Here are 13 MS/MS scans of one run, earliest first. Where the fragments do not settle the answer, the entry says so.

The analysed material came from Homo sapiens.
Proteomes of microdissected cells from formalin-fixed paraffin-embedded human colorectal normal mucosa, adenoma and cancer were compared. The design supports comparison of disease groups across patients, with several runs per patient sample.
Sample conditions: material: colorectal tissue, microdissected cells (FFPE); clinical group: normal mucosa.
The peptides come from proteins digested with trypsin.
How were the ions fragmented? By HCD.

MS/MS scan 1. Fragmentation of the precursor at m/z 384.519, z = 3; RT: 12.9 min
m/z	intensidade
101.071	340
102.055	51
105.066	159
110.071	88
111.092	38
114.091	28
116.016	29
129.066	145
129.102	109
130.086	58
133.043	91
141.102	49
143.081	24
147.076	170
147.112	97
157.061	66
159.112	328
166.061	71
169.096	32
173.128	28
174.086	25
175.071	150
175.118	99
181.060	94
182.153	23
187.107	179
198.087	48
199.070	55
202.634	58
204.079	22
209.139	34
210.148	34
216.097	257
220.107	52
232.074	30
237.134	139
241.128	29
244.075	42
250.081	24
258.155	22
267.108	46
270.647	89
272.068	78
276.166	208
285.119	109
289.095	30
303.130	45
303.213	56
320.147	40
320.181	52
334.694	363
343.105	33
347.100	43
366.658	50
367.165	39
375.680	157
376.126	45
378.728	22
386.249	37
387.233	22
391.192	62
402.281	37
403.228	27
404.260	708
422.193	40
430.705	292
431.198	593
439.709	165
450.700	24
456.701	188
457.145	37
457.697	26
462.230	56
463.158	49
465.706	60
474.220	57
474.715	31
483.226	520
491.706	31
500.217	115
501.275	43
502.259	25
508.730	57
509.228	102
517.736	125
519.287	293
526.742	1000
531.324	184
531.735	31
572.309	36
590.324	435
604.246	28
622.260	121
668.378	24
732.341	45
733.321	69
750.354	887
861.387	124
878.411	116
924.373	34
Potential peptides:
* VSSQC(cam)ADTRK | 0.99
Molecular formula: C44H78N16O18S | Protein's organism: Homo sapiens
Peak identities: 147.112 -> y1 | 303.213 -> y2 | 404.260 -> y3 | 202.634 -> y3²⁺ | 519.287 -> y4 | 590.324 -> y5 | 750.354 -> y6 | 375.680 -> y6²⁺ | 878.411 -> y7 | 439.709 -> y7²⁺ | 483.226 -> y8²⁺ | 526.742 -> y9²⁺ | 187.107 -> b2 | 129.102 -> y1-H2O | 130.086 -> y1-NH3 | 386.249 -> y3-H2O | 387.233 -> y3-NH3 | 501.275 -> y4-H2O | 502.259 -> y4-NH3 | 572.309 -> y5-H2O | 732.341 -> y6-H2O | 733.321 -> y6-NH3 | 367.165 -> y6-NH3²⁺ | 861.387 -> y7-NH3 | 430.705 -> y7-H2O²⁺ | 431.198 -> y7-NH3²⁺ | 474.220 -> y8-H2O²⁺ | 474.715 -> y8-NH3²⁺ | 517.736 -> y9-H2O²⁺ | 169.096 -> b2-H2O | 159.112 -> a2 | 147.076 -> SS-CO internal | 157.061 -> SS-H2O internal | 175.071 -> SS internal | 198.087 -> SQ-H2O internal | 204.079 -> C(cam)A-CO internal | 216.097 -> SQ internal | 232.074 -> C(cam)A internal | 258.155 -> TR internal | 285.119 -> SSQ-H2O internal | 289.095 -> QC(cam) internal | 303.130 -> SSQ internal | 347.100 -> C(cam)AD internal | 376.126 -> SQC(cam) internal | 463.158 -> SSQC(cam) internal | 101.071 -> Imm-Q | 133.043 -> Imm-C(cam)

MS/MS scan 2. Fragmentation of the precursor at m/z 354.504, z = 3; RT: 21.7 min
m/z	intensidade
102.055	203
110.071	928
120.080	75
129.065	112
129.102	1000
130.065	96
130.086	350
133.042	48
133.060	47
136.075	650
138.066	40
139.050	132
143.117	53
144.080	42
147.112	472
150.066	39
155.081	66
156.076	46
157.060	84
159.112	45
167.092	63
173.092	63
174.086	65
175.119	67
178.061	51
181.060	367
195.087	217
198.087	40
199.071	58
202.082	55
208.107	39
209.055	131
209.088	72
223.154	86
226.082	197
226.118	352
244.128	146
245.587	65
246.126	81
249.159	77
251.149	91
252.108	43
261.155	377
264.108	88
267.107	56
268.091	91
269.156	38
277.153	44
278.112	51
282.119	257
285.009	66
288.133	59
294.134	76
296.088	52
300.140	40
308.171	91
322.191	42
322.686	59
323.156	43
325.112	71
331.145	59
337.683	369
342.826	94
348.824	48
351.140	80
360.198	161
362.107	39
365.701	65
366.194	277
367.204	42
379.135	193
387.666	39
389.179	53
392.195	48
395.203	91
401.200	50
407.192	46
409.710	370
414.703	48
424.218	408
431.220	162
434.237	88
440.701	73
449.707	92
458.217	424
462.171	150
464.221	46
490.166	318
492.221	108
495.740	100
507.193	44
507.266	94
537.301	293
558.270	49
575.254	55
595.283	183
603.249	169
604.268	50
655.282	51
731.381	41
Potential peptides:
* ENSGHIYNK | 0.99
Molecular formula: C45H68N14O16 | Protein's organism: Homo sapiens
Peak identities: 147.112 -> y1 | 261.155 -> y2 | 424.218 -> y3 | 537.301 -> y4 | 269.156 -> y4²⁺ | 337.683 -> y5²⁺ | 731.381 -> y6 | 366.194 -> y6²⁺ | 409.710 -> y7²⁺ | 129.102 -> y1-H2O | 130.086 -> y1-NH3 | 244.128 -> y2-NH3 | 407.192 -> y3-NH3 | 401.200 -> y7-NH3²⁺ | 458.217 -> y8-NH3²⁺ | 226.082 -> b2-H2O | 507.193 -> b5-H2O | 102.055 -> a1 | 167.092 -> GH-CO internal | 174.086 -> NS-CO internal | 195.087 -> GH internal | 202.082 -> NS internal | 223.154 -> HI-CO internal | 249.159 -> IY-CO internal | 251.149 -> HI internal | 264.108 -> SGH-H2O internal | 277.153 -> IY internal | 278.112 -> YN internal | 282.119 -> SGH internal | 308.171 -> GHI internal | 395.203 -> SGHI internal | 110.071 -> Imm-H | 136.075 -> Imm-Y

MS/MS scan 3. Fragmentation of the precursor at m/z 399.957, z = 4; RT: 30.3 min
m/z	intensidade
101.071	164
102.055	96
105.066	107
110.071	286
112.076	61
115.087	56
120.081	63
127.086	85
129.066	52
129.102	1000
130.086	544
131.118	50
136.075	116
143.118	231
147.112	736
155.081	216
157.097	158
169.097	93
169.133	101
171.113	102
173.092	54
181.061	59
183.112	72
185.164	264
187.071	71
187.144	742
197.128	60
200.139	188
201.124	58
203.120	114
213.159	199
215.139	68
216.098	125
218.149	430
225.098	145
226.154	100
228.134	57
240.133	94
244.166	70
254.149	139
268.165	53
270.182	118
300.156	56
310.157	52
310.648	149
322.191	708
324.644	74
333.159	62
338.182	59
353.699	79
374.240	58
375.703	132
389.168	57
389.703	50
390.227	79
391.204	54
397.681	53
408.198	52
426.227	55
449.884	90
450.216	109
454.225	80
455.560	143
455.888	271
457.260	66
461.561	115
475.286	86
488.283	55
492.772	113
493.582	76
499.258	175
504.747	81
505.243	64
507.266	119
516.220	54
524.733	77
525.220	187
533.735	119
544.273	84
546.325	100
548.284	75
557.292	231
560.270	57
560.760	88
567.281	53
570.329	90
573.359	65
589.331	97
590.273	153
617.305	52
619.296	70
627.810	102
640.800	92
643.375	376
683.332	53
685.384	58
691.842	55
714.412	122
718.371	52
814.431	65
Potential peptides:
* TLQNREHETNGVAK | 0.99
Molecular formula: C65H109N23O24 | Protein's organism: Homo sapiens
Peak identities: 147.112 -> y1 | 218.149 -> y2 | 374.240 -> y4 | 488.283 -> y5 | 589.331 -> y6 | 718.371 -> y7 | 627.810 -> y11²⁺ | 691.842 -> y12²⁺ | 461.561 -> y12³⁺ | 499.258 -> y13³⁺ | 215.139 -> b2 | 504.747 -> b8²⁺ | 640.800 -> b11²⁺ | 129.102 -> y1-H2O | 130.086 -> y1-NH3 | 200.139 -> y2-H2O | 201.124 -> y2-NH3 | 619.296 -> y11-NH3²⁺ | 683.332 -> y12-NH3²⁺ | 197.128 -> b2-H2O | 187.144 -> a2 | 228.134 -> GVA internal | 101.071 -> Imm-Q | 102.055 -> Imm-E | 110.071 -> Imm-H

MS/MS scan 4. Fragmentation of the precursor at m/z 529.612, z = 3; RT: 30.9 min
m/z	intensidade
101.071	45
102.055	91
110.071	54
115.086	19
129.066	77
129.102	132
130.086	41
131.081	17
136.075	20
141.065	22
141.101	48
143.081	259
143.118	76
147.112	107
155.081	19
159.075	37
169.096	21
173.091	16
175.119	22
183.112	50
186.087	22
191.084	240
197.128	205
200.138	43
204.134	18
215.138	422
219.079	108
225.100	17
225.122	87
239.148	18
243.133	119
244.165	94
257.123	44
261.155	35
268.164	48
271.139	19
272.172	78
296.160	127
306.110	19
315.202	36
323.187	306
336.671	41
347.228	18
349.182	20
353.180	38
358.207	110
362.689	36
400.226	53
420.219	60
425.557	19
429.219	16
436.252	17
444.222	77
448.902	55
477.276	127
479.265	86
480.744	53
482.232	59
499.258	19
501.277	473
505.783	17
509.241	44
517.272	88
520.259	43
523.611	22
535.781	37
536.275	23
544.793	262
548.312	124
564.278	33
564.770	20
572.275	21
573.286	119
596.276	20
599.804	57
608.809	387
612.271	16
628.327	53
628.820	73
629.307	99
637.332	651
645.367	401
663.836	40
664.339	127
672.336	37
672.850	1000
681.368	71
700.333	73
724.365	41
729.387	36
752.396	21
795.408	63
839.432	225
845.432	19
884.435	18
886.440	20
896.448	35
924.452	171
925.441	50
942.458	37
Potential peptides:
* ELAGQSRAEPASSRK | 0.99
Molecular formula: C64H111N23O24 | Protein's organism: Homo sapiens
Peak identities: 147.112 -> y1 | 477.276 -> y4 | 548.312 -> y5 | 645.367 -> y6 | 323.187 -> y6²⁺ | 501.277 -> y9²⁺ | 544.793 -> y10²⁺ | 637.332 -> y12²⁺ | 672.850 -> y13²⁺ | 448.902 -> y13³⁺ | 729.387 -> y14²⁺ | 243.133 -> b2 | 942.458 -> b9 | 520.259 -> b10²⁺ | 129.102 -> y1-H2O | 130.086 -> y1-NH3 | 535.781 -> y10-H2O²⁺ | 536.275 -> y10-NH3²⁺ | 628.327 -> y12-H2O²⁺ | 628.820 -> y12-NH3²⁺ | 664.339 -> y13-NH3²⁺ | 225.122 -> b2-H2O | 296.160 -> b3-H2O | 353.180 -> b4-H2O | 724.365 -> b7-H2O | 362.689 -> b7-H2O²⁺ | 795.408 -> b8-H2O | 924.452 -> b9-H2O | 925.441 -> b9-NH3 | 102.055 -> a1 | 215.138 -> a2 | 523.611 -> precursor-H2O³⁺ | 129.066 -> AG internal | 131.081 -> AS-CO internal | 141.065 -> AS-H2O internal | 141.101 -> PA-CO internal | 159.075 -> AS internal | 169.096 -> PA internal | 186.087 -> GQ internal | 257.123 -> AGQ internal | 429.219 -> GQSR internal | 444.222 -> SRAE internal | 499.258 -> PASSR internal | 101.071 -> Imm-Q

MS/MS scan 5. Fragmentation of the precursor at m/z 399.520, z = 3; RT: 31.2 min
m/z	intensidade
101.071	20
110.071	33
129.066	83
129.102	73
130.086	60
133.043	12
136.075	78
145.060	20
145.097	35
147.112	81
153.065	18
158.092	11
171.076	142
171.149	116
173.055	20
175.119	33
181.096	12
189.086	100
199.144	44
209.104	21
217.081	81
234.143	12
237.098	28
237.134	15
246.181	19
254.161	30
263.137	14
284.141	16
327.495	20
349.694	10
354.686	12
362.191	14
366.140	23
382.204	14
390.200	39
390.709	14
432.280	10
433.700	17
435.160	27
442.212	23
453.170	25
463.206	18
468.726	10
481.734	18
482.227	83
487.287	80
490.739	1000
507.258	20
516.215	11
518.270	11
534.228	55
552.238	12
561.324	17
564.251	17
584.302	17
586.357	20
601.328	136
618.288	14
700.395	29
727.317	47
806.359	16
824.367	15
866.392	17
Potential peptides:
* TDPRYTC(cam)QR | 0.99
Molecular formula: C48H77N17O17S | Protein's organism: Homo sapiens
Peak identities: 175.119 -> y1 | 463.206 -> y3 | 564.251 -> y4 | 727.317 -> y5 | 442.212 -> y6²⁺ | 490.739 -> y7²⁺ | 327.495 -> y7³⁺ | 217.081 -> b2 | 158.092 -> y1-NH3 | 866.392 -> y6-NH3 | 433.700 -> y6-NH3²⁺ | 481.734 -> y7-H2O²⁺ | 482.227 -> y7-NH3²⁺ | 189.086 -> a2 | 254.161 -> PR internal | 518.270 -> PRYT internal | 806.359 -> PRYTC(cam)Q internal | 101.071 -> Imm-Q | 133.043 -> Imm-C(cam) | 136.075 -> Imm-Y

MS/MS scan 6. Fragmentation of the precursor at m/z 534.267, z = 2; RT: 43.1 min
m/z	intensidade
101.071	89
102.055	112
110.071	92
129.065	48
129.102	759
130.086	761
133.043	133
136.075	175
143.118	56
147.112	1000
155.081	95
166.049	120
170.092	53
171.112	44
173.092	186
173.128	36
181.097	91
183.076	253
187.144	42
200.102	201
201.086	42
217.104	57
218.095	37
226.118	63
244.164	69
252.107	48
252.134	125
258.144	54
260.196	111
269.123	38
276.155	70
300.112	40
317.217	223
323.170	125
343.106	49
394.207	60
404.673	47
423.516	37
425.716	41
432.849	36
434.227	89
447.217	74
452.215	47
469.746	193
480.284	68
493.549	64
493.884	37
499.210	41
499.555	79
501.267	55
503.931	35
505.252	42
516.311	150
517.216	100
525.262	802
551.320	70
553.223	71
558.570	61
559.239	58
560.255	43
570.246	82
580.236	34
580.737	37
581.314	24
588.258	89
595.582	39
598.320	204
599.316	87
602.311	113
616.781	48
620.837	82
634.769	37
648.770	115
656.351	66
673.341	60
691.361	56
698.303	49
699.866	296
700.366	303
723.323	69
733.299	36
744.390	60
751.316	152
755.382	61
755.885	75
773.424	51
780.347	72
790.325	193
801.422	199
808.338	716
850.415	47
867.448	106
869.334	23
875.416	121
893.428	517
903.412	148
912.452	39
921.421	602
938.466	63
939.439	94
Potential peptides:
* EAC(cam)RAYGLK | 0.99
Molecular formula: C45H74N14O14S | Protein's organism: Homo sapiens
Peak identities: 147.112 -> y1 | 260.196 -> y2 | 317.217 -> y3 | 480.284 -> y4 | 551.320 -> y5 | 867.448 -> y7 | 434.227 -> y7²⁺ | 469.746 -> y8²⁺ | 201.086 -> b2 | 517.216 -> b4 | 588.258 -> b5 | 751.316 -> b6 | 808.338 -> b7 | 404.673 -> b7²⁺ | 921.421 -> b8 | 129.102 -> y1-H2O | 130.086 -> y1-NH3 | 850.415 -> y7-NH3 | 425.716 -> y7-NH3²⁺ | 183.076 -> b2-H2O | 343.106 -> b3-H2O | 499.210 -> b4-H2O | 570.246 -> b5-H2O | 733.299 -> b6-H2O | 790.325 -> b7-H2O | 903.412 -> b8-H2O | 102.055 -> a1 | 173.092 -> a2 | 560.255 -> a5 | 723.323 -> a6 | 780.347 -> a7 | 893.428 -> a8 | 525.262 -> precursor-H2O²⁺ | 143.118 -> GL-CO internal | 171.112 -> GL internal | 133.043 -> Imm-C(cam) | 136.075 -> Imm-Y

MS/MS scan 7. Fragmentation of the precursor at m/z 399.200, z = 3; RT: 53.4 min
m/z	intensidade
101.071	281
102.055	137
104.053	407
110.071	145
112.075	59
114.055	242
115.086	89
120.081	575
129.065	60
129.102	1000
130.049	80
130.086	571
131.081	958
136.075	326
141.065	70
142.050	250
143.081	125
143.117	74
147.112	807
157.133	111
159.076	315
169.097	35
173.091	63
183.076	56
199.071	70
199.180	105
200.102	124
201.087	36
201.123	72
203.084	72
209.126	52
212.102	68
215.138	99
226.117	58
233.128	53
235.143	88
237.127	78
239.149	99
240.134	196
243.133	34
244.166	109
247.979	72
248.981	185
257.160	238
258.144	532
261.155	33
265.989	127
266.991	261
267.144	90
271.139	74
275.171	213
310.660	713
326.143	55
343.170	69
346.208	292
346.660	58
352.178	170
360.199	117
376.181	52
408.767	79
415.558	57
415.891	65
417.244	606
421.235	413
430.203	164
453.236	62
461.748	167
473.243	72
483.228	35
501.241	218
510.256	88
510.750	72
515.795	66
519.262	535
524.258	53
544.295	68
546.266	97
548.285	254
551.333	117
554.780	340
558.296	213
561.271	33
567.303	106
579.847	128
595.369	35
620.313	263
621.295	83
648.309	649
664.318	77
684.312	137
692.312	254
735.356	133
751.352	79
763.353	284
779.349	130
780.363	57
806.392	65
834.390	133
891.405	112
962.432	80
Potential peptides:
* SADRAFMAAQK | 0.99
Molecular formula: C50H82N16O16S | Protein's organism: Homo sapiens
Peak identities: 147.112 -> y1 | 275.171 -> y2 | 346.208 -> y3 | 417.244 -> y4 | 209.126 -> y4²⁺ | 548.285 -> y5 | 461.748 -> y8²⁺ | 519.262 -> y9²⁺ | 554.780 -> y10²⁺ | 159.076 -> b2 | 430.203 -> b4 | 501.241 -> b5 | 648.309 -> b6 | 779.349 -> b7 | 129.102 -> y1-H2O | 130.086 -> y1-NH3 | 257.160 -> y2-H2O | 258.144 -> y2-NH3 | 453.236 -> y8-NH3²⁺ | 510.256 -> y9-H2O²⁺ | 510.750 -> y9-NH3²⁺ | 546.266 -> y10-NH3²⁺ | 141.065 -> b2-H2O | 483.228 -> b5-H2O | 131.081 -> a2 | 473.243 -> a5 | 620.313 -> a6 | 751.352 -> a7 | 115.086 -> AA-CO internal | 143.081 -> AA internal | 200.102 -> AQ internal | 203.084 -> MA internal | 271.139 -> AAQ internal | 343.170 -> ADR internal | 101.071 -> Imm-Q | 104.053 -> Imm-M | 120.081 -> Imm-F

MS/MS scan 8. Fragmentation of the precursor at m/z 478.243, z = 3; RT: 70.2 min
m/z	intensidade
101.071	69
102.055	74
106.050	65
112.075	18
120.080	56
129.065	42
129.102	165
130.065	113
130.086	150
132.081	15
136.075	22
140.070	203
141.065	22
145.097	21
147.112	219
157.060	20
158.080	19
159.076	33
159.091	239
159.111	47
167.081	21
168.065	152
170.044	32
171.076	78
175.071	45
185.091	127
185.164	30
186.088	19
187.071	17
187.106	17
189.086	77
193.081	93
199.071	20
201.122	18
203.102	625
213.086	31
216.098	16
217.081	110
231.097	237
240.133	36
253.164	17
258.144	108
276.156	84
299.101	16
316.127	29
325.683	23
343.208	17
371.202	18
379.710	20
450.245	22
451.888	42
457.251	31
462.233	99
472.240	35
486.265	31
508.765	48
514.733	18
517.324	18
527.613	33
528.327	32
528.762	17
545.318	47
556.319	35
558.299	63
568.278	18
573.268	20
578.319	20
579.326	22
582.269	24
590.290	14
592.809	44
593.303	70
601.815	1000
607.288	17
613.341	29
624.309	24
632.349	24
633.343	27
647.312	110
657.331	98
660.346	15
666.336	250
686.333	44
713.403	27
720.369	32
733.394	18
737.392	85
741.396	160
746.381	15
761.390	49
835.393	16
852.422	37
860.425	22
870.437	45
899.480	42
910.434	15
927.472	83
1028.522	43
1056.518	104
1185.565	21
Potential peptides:
* TESVRNVGQWEK | 0.99
Molecular formula: C61H97N19O21 | Protein's organism: Homo sapiens
Peak identities: 147.112 -> y1 | 276.156 -> y2 | 462.233 -> y3 | 590.290 -> y4 | 647.312 -> y5 | 746.381 -> y6 | 860.425 -> y7 | 508.765 -> y8²⁺ | 558.299 -> y9²⁺ | 601.815 -> y10²⁺ | 666.336 -> y11²⁺ | 231.097 -> b2 | 129.102 -> y1-H2O | 130.086 -> y1-NH3 | 258.144 -> y2-H2O | 573.268 -> y4-NH3 | 592.809 -> y10-H2O²⁺ | 593.303 -> y10-NH3²⁺ | 657.331 -> y11-H2O²⁺ | 213.086 -> b2-H2O | 203.102 -> a2 | 472.240 -> precursor-H2O³⁺ | 159.111 -> SV-CO internal | 186.088 -> GQ internal | 187.106 -> SV internal | 189.086 -> ES-CO internal | 199.071 -> ES-H2O internal | 217.081 -> ES internal | 316.127 -> WE internal | 343.208 -> SVR internal | 457.251 -> SVRN internal | 101.071 -> Imm-Q | 102.055 -> Imm-E | 159.091 -> Imm-W

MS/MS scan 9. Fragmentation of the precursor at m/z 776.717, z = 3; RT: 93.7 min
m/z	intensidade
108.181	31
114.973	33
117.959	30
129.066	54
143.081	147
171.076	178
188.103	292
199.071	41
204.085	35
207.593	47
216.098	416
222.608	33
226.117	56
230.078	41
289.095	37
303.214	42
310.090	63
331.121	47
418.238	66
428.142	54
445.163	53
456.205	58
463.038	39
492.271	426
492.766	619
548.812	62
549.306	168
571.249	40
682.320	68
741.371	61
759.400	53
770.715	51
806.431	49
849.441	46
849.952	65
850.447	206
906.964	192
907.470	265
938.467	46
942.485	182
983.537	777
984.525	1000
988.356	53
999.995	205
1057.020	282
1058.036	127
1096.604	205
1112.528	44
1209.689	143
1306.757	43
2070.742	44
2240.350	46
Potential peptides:
* NTNDANSC(cam)Q(deam)IIIPQNQVNRK | 0.80
* NTNDANSC(cam)QIIIPQNQVN(deam)RK | 0.10
Same sequence; the site is what is uncertain.
Peak identities (best match): 303.214 -> y2 | 983.537 -> y8 | 492.271 -> y8²⁺ | 1096.604 -> y9 | 548.812 -> y9²⁺ | 1209.689 -> y10 | 806.431 -> y13²⁺ | 849.952 -> y14²⁺ | 906.964 -> y15²⁺ | 942.485 -> y16²⁺ | 999.995 -> y17²⁺ | 1057.020 -> y18²⁺ | 216.098 -> b2 | 445.163 -> b4 | 199.071 -> b2-NH3 | 428.142 -> b4-NH3 | 988.356 -> b9-H2O | 188.103 -> a2 | 770.715 -> precursor-H2O³⁺ | 226.117 -> PQ internal | 331.121 -> TND internal | 907.470 -> y15²⁺ iso1

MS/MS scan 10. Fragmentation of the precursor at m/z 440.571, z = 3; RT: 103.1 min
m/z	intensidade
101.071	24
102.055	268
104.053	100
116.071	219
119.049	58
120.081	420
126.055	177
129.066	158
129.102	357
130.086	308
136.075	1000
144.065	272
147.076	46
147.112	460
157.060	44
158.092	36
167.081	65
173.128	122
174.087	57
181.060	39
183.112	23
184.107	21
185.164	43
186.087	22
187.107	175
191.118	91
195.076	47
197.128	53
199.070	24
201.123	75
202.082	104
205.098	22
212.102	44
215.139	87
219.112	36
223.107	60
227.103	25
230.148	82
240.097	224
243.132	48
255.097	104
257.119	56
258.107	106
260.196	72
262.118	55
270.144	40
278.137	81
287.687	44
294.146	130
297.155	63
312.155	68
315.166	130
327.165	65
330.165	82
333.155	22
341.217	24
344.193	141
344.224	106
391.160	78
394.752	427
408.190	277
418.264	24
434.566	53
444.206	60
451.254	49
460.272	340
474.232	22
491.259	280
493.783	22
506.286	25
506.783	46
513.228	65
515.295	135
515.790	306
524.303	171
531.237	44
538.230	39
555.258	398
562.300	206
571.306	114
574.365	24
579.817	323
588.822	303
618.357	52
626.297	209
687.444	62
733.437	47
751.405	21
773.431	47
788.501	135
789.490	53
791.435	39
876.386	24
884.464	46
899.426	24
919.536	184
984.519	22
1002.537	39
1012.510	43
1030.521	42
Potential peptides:
* (ac)-TEQMTLRGTLK | 0.99
Molecular formula: C55H98N16O19S | Protein's organism: Homo sapiens
Peak identities: 147.112 -> y1 | 260.196 -> y2 | 418.264 -> y4 | 574.365 -> y5 | 287.687 -> y5²⁺ | 687.444 -> y6 | 788.501 -> y7 | 394.752 -> y7²⁺ | 919.536 -> y8 | 460.272 -> y8²⁺ | 524.303 -> y9²⁺ | 588.822 -> y10²⁺ | 144.065 -> b1 | 129.102 -> y1-H2O | 130.086 -> y1-NH3 | 201.123 -> y4-NH3²⁺ | 515.295 -> y9-H2O²⁺ | 515.790 -> y9-NH3²⁺ | 579.817 -> y10-H2O²⁺ | 255.097 -> b2-H2O | 116.071 -> a1 | 434.566 -> precursor-H2O³⁺ | 101.071 -> Imm-Q | 102.055 -> Imm-E | 104.053 -> Imm-M

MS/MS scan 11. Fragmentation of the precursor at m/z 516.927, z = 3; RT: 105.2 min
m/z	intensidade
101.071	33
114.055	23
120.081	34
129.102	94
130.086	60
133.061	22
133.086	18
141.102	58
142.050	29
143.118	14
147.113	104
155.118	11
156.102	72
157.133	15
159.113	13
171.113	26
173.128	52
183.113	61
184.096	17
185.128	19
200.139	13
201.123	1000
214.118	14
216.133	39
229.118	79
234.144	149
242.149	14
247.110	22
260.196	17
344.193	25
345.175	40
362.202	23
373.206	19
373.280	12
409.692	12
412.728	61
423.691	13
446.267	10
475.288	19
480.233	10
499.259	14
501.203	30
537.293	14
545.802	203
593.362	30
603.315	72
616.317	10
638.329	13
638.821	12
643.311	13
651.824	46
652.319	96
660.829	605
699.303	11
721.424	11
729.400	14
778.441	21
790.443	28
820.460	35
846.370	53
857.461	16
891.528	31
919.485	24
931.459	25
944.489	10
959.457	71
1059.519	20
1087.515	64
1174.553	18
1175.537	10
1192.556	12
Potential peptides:
* DIN(deam)DNRPTFLQSK | 0.99
Molecular formula: C66H105N19O24 | Protein's organism: Homo sapiens
Peak identities: 147.113 -> y1 | 234.144 -> y2 | 362.202 -> y3 | 475.288 -> y4 | 820.460 -> y7 | 545.802 -> y9²⁺ | 603.315 -> y10²⁺ | 660.829 -> y11²⁺ | 229.118 -> b2 | 129.102 -> y1-H2O | 130.086 -> y1-NH3 | 216.133 -> y2-H2O | 344.193 -> y3-H2O | 345.175 -> y3-NH3 | 537.293 -> y9-NH3²⁺ | 651.824 -> y11-H2O²⁺ | 652.319 -> y11-NH3²⁺ | 201.123 -> a2 | 242.149 -> LQ internal | 501.203 -> N(deam)DNR internal | 101.071 -> Imm-Q | 120.081 -> Imm-F

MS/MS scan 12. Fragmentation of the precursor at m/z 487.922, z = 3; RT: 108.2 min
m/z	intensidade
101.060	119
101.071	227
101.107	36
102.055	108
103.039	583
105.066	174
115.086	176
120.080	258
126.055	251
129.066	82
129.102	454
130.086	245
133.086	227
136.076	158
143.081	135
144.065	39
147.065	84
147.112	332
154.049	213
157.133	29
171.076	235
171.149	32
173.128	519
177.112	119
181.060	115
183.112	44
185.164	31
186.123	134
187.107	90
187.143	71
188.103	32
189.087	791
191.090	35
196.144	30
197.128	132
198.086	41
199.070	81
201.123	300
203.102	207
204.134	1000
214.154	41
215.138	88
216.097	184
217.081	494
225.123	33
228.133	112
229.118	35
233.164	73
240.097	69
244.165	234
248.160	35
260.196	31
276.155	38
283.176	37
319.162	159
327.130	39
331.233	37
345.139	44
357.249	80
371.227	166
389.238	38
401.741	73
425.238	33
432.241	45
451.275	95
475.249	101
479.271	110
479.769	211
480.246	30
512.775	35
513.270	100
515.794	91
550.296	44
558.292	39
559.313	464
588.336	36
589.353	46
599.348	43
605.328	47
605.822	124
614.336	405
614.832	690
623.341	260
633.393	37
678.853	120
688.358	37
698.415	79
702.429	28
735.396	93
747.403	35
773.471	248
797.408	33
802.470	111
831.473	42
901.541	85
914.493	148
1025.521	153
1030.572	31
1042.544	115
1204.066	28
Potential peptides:
* SQ(deam)QSEVTRILDGK | 0.90
* SQQ(deam)SEVTRILDGK | 0.10
Same sequence; the site is what is uncertain.
Molecular formula: C60H104N18O24 | Protein's organism: Homo sapiens
Peak identities (best match): 147.112 -> y1 | 204.134 -> y2 | 319.162 -> y3 | 432.241 -> y4 | 802.470 -> y7 | 401.741 -> y7²⁺ | 901.541 -> y8 | 451.275 -> y8²⁺ | 515.794 -> y9²⁺ | 559.313 -> y10²⁺ | 623.341 -> y11²⁺ | 217.081 -> b2 | 345.139 -> b3 | 129.102 -> y1-H2O | 130.086 -> y1-NH3 | 186.123 -> y2-H2O | 187.107 -> y2-NH3 | 614.336 -> y11-H2O²⁺ | 614.832 -> y11-NH3²⁺ | 678.853 -> y12-H2O²⁺ | 199.070 -> b2-H2O | 327.130 -> b3-H2O | 189.087 -> a2 | 101.071 -> Imm-Q | 101.107 -> Imm-K | 102.055 -> Imm-E

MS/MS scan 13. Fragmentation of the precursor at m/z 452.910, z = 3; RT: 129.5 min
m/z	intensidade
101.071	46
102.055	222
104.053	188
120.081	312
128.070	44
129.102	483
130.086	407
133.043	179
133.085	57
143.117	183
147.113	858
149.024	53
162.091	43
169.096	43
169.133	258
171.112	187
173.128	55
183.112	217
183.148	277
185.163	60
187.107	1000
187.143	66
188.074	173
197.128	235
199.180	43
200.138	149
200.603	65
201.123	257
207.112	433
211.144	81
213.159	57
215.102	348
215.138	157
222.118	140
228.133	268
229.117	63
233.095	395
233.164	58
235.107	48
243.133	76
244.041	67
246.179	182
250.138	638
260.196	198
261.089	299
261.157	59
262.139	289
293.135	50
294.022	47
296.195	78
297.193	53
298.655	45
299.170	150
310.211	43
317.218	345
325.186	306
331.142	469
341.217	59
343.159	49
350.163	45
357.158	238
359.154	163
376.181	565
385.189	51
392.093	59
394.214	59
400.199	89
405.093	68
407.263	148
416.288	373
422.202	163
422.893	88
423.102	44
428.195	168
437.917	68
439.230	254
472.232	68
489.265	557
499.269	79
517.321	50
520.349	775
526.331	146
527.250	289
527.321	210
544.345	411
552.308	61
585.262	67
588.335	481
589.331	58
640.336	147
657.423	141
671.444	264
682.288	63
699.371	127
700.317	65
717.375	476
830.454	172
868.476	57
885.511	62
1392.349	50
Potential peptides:
* VAC(cam)PVIEVINDK | 0.99
Molecular formula: C59H101N15O19S | Protein's organism: Homo sapiens
Peak identities: 147.113 -> y1 | 262.139 -> y2 | 376.181 -> y3 | 489.265 -> y4 | 588.335 -> y5 | 717.375 -> y6 | 830.454 -> y7 | 171.112 -> b2 | 331.142 -> b3 | 428.195 -> b4 | 129.102 -> y1-H2O | 130.086 -> y1-NH3 | 359.154 -> y3-NH3 | 699.371 -> y6-H2O | 143.117 -> a2 | 400.199 -> a4 | 310.211 -> PVI internal | 343.159 -> IND internal | 357.158 -> C(cam)PV internal | 102.055 -> Imm-E | 133.043 -> Imm-C(cam)
Another precursor seems to contribute: MEPLNNLQVAVK, 3+, precursor 452.58. Ions: 246.179 -> y2 | 261.089 -> b2 | 317.218 -> y3 | 416.288 -> y4 | 544.345 -> y5 | 657.423 -> y6 | 885.511 -> y8